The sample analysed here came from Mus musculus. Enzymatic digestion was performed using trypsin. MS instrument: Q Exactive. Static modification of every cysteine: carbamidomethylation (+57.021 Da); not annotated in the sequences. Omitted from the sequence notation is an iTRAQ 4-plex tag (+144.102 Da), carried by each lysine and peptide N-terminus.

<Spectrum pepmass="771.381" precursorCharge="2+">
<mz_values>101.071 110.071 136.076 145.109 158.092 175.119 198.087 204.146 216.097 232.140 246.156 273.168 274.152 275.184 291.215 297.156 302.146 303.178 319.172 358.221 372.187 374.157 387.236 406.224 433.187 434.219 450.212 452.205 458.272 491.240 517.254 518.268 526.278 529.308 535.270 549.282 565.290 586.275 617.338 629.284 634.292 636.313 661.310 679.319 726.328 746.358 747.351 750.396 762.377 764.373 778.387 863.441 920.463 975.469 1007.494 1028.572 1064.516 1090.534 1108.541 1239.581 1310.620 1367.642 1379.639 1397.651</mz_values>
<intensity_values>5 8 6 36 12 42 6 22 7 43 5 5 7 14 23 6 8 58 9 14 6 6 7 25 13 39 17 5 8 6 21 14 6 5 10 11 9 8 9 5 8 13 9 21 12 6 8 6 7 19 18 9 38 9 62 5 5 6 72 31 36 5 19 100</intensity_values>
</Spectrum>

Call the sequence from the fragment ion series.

The precursor, m/z 771.381 with charge state 2+, has neutral mass 1540.747 Da.

The y series is read from the C-terminus and starts from water plus a proton (19.018):
y1 175.119: +156.101 = R
y3 319.172: +144.053 = a gap that could be G + S
y4 450.212: +131.040 = M
y5 549.282: +99.070 = V
y6 636.313: +87.031 = S
y7 764.373: +128.060 = Q
y8 863.441: +99.068 = V
y9 920.463: +57.022 = G
y10 1007.494: +87.031 = S
y11 1108.541: +101.047 = T
y12 1239.581: +131.040 = M
y13 1310.620: +71.039 = A
How far from the last y ion to MH+? 231.13 = S with the terminal +144.10

b series, reading in from the N-terminus, initial value a proton (1.007):
b1 232.140: +231.133 = S with the terminal +144.10
b2 303.178: +71.038 = A
b3 434.219: +131.041 = M
b4 535.270: +101.051 = T
b6 679.319: +144.049 = a gap that could be G + S
b7 778.387: +99.068 = V
b ion 1367.642: +589.255 = a stretch that the mass alone does not identify
Last b ion to MH+ minus water: 156.10 = R

Combined: SAMTSGVQSVM{144.053}R. These steps give only the mass of each gap.

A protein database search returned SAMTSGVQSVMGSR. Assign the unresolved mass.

- GS: calculated 144.053, observed 144.053
Peptide mass: 1540.746 Da (calculated).

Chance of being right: 99%
Assignments: 175.119 y1+ | 319.172 y3+ | 450.212 y4+ | 549.282 y5+ | 636.313 y6+ | 764.373 y7+ | 863.441 y8+ | 920.463 y9+ | 1007.494 y10+ | 1108.541 y11+ | 1239.581 y12+ | 1310.620 y13+ | 232.140 b1+ | 303.178 b2+ | 434.219 b3+ | 535.270 b4+ | 679.319 b6+ | 778.387 b7+ | 1367.642 b13+ | 158.092 y1-NH3+ | 302.146 y3-NH3+ | 433.187 y4-NH3+ | 746.358 y7-H2O+ | 747.351 y7-NH3+ | 1090.534 y11-H2O+ | 517.254 b4-H2O+ | 661.310 b6-H2O+ | 975.469 b9-H2O+ | 204.146 a1+ | 275.184 a2+ | 406.224 a3+ | 750.396 a7+ | 762.377 precursor-H2O++ | 198.087 QS-H2O internal | 216.097 QS internal | 372.187 SGVQ internal | 101.071 imm(Q) | 145.109 intact tag